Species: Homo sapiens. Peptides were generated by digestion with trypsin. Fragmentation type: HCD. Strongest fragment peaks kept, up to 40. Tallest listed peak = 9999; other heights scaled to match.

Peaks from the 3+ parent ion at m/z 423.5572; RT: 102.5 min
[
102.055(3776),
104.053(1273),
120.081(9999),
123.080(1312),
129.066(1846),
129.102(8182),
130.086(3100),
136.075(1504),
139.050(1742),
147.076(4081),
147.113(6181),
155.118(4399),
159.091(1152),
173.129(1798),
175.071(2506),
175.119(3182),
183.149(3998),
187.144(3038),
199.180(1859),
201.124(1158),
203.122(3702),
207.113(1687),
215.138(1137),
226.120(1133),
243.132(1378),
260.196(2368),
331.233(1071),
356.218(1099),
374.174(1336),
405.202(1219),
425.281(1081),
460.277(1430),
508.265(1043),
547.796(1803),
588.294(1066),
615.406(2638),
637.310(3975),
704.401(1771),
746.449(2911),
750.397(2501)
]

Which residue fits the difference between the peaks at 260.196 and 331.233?
Observed 71.037, residue mass 71.037, matched to alanine (A).

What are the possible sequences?
SSFDKMIEAIK (prob. 99%)

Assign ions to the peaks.
102.06 = imm. E, 104.05 = imm. M, 120.08 = imm. F, 129.10 = y1-H2O, 130.09 = y1-NH3, 147.08 = a2, 147.11 = y1, 175.07 = b2, 260.20 = y2, 331.23 = y3, 374.17 = internal MIE, 460.28 = y4, 547.80 = y9²⁺, 704.40 = y6

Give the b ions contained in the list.
b2.

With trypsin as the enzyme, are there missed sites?
1, located after K5.